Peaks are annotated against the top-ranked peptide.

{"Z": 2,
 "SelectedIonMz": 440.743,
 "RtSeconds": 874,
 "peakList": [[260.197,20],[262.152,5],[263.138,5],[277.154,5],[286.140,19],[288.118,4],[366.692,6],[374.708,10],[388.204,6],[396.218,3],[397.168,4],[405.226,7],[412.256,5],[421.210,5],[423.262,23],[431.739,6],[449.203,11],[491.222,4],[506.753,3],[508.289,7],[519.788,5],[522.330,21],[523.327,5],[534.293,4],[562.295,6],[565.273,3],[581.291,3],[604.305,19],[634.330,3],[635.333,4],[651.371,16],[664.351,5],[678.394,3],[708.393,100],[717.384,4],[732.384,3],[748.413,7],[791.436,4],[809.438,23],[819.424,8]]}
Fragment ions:
260.197  y2+
263.138  int VY
277.154  int YL
286.140  int GEV
288.118  int TGE
396.218  y7-H2O++
405.226  y7++
423.262  y3+
431.739  parent-H2O++
449.203  int GEVY
522.330  y4+
651.371  y5+
708.393  y6+
791.436  y7-H2O+
809.438  y7+
Candidates: {"ATGEVYLK": 0.99}
Modified residues: none; Elemental formula: C40H65N9O13; Calculated mass: 879.4702 Da; Intensity explained: 65%; Bonds covered: 6 of 7; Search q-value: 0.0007; Protein's organism: Myxococcus xanthus; Neutral mass: 879.471 Da; Residues the ladder does not order: L7-K8

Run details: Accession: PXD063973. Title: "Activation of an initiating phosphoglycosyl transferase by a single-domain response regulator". Origin (species): Myxococcus xanthus DK 1622. The sample: strain: DK1622 background; material: cells. The proteins were cleaved with trypsin. The peptide ions were fragmented by HCD; the mass spectrometer was Orbitrap Exploris 480.